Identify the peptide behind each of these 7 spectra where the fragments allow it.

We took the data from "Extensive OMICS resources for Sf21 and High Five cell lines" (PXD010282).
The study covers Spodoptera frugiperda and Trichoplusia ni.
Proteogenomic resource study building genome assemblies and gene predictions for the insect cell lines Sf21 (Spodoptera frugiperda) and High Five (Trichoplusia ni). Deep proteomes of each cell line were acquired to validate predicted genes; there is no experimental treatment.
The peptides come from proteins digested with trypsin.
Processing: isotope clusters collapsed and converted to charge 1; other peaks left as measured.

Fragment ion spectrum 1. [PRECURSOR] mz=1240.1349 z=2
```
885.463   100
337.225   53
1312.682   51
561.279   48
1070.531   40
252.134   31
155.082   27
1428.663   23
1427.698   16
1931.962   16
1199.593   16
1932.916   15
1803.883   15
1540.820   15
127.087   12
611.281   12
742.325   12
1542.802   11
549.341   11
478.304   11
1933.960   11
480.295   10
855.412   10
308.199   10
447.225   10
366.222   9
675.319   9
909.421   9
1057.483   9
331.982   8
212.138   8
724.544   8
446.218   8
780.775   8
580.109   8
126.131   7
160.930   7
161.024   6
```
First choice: GPPILAEDFLDIQGQPINPW(ox)SR - 0.35
Neutral mass: 2478.255 Da
Peak identities: y4 at 561.279; y5 at 675.319; y7 at 885.463; y9 at 1070.531; b2 at 155.082; b3 at 252.134; b5 at 478.304; b6 at 549.341; y3-H2O at 446.218; a2 at 127.087; int(PPI) at 308.199

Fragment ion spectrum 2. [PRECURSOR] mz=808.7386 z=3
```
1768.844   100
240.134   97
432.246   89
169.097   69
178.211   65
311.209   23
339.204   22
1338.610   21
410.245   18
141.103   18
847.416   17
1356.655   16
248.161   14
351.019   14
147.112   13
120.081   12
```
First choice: PAAVAFVPISGWHGDNMLEPSTK - 0.90
Neutral mass: 2423.194 Da | Peptide ends: one end was not made by the enzyme
Peak identities: y1 at 147.112; y2 at 248.161; y4 at 432.246; y16 at 1768.844; b2 at 169.097; b3 at 240.134; b4 at 339.204; b5 at 410.245; a2 at 141.103; a4 at 311.209; F immonium at 120.081

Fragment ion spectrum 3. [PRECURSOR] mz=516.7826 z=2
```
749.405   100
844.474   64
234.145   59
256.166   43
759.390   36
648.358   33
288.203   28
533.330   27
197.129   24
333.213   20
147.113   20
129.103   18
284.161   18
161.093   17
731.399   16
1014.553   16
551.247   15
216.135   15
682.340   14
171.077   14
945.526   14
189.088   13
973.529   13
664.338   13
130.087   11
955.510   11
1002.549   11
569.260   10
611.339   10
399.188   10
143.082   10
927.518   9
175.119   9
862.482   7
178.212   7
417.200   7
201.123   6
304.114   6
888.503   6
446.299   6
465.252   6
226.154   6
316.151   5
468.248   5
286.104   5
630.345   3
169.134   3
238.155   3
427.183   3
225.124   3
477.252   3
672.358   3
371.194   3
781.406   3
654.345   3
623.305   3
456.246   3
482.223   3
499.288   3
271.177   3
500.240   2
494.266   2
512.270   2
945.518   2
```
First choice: STLT(-h2o)DSLVSK - 0.60; or ST(-h2o)LTDSLVSK - 0.15
Same sequence; the site is what is uncertain.
Neutral mass: 1031.551 Da
Peak identities (top candidate): y1 at 147.113; y2 at 234.145; y3 at 333.213; y4 at 446.299; y5 at 533.330; y6 at 648.358; y7 at 731.399; y8 at 844.474; y9 at 945.526; b2 at 189.088; b5 at 500.240; y1-H2O at 129.103; y1-NH3 at 130.087; y2-H2O at 216.135; y6-H2O at 630.345; y9-H2O at 927.518; b2-H2O at 171.077; b3-H2O at 284.161; b5-H2O at 482.223; b6-H2O at 569.260; b7-H2O at 682.340; b8-H2O at 781.406; a2 at 161.093; int(LT(-h2o)-CO) at 169.134; int(LT(-h2o)) at 197.129; int(SL) at 201.123; int(T(-h2o)DS) at 286.104; int(DSL) at 316.151; int(LT(-h2o)DS) at 399.188

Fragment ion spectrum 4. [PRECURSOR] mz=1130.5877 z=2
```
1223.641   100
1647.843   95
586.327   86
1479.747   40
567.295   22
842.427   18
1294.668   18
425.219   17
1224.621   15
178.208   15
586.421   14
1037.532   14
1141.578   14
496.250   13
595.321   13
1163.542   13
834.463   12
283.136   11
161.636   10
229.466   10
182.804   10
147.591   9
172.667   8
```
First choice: IGSGVGAAPAGGAAPAAAAGGAAPAAEAK - 0.60
Neutral mass: 2259.161 Da
Peak identities: y6 at 586.327; y10 at 842.427; y15 at 1223.641; y16 at 1294.668; y19 at 1479.747; y21 at 1647.843; b14 at 1037.532; b8-H2O at 595.321; int(PAGG) at 283.136

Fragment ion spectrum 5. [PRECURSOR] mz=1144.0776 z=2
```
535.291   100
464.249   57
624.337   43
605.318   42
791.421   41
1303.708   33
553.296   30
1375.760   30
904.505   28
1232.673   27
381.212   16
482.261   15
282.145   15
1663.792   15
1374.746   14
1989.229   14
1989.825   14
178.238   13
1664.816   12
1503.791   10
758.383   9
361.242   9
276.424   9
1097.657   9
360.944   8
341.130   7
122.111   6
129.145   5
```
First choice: IN(-nh3)AVTAAC(cam)EAASQILSVDETIK - 0.70
Neutral mass: 2286.141 Da
Peak identities: y3 at 361.242; y5 at 605.318; y7 at 791.421; y8 at 904.505; y11 at 1232.673; y12 at 1303.708; y13 at 1374.746; y14 at 1503.791; y15 at 1663.792; b3 at 282.145; b4 at 381.212; b5 at 482.261; b6 at 553.296; b7 at 624.337; b5-H2O at 464.249; b6-H2O at 535.291; b17-H2O at 1664.816

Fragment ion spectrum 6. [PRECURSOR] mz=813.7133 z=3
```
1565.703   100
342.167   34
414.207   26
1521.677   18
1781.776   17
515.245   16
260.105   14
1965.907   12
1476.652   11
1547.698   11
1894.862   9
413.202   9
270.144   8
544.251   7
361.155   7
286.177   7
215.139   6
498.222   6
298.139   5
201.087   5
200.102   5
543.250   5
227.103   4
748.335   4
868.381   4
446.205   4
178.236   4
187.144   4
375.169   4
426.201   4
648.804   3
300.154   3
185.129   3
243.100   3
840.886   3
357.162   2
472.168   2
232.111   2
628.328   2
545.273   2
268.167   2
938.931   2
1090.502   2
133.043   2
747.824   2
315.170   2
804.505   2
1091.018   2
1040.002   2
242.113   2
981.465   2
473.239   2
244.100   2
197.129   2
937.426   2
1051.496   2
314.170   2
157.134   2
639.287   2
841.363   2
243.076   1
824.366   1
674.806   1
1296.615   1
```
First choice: none found
Neutral mass: 2438.118 Da

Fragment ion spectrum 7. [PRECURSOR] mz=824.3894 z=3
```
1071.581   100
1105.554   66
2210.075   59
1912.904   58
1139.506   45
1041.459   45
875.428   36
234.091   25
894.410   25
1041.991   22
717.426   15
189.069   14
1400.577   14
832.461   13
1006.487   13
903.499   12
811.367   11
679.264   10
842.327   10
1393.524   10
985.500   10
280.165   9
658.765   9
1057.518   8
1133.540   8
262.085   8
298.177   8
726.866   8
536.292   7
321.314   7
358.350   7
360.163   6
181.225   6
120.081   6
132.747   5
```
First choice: C(cam)TPTVYPAEPFDPAADAETLRK plus a sodium ion in place of a proton (+21.982 Da), site not determined - 0.40
Neutral mass: 2470.146 Da
Peak identities: y6 at 717.426; y7 at 832.461; y8 at 903.499; y10 at 1071.581; y10^2+ at 536.292; y13^2+ at 726.866; y16^2+ at 875.428; y17 at 1912.904; y18^2+ at 1006.487; y20 at 2210.075; y20^2+ at 1105.554; b2 at 262.085; b12 at 1400.577; a2 at 234.091; int(PTV-H2O) at 280.165; int(PTV) at 298.177; F immonium at 120.081